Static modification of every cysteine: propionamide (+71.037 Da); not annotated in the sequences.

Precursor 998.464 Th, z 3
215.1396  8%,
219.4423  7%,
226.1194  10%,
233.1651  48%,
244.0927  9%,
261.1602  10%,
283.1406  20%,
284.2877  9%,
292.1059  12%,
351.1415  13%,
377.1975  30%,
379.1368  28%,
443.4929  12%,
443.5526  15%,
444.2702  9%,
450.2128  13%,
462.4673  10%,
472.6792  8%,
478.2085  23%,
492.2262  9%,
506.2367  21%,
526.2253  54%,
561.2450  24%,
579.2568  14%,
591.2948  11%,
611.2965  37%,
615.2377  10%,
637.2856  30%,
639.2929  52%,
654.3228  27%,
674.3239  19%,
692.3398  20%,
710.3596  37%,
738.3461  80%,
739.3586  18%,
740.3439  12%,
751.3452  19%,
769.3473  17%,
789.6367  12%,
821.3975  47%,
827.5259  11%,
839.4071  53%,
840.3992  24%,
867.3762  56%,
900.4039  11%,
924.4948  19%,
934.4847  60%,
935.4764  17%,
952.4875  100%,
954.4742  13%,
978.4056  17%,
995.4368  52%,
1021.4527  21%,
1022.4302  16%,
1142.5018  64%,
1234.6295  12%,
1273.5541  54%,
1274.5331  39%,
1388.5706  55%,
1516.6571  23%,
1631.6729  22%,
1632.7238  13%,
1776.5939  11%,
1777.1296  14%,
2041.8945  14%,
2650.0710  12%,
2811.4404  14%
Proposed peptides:
1) FLSN[Ammonia-loss]GHVTIPGQQDKDMFQETMEAMR (prob. 0.70)
Measured neutral mass: 2992.370 Da
Ions assigned: int. TI (215.1396); a2 (233.1651); int. QD (244.0927); b2 (261.1602); int. PGQ (283.1406); int. N[Ammonia-loss]GH (292.1059); y3 (377.1975); int. SN[Ammonia-loss]GH (379.1368); y4 (506.2367); int. PGQQD (526.2253); a6 (611.2965); y5 (637.2856); b6 (639.2929); int. PGQQDK (654.3228); b7 (738.3461); b14²⁺ (739.3586); b8-H2O (821.3975); b8 (839.4071); y7 (867.3762); a9 (924.4948); b9-H2O (934.4847); b9-NH3 (935.4764); b9 (952.4875); y8-NH3 (978.4056); y8 (995.4368); y17²⁺ (1021.4527); y9 (1142.5018); b12 (1234.6295); y10 (1273.5541); y11 (1388.5706); y12 (1516.6571); y13 (1631.6729); y17 (2041.8945)

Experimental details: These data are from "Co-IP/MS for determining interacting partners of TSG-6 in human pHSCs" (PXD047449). Taxonomy: Homo sapiens. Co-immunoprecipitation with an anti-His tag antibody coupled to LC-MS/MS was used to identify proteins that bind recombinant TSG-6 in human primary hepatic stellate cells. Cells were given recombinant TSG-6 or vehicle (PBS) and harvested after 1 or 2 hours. Experimental condition: material: primary hepatic stellate cells; treatment: recombinant His-tagged TSG-6; time: 2 h; extract: anti-His tag co-immunoprecipitation. The peptides result from digestion with trypsin. Data were collected with HCD fragmentation on Orbitrap Fusion.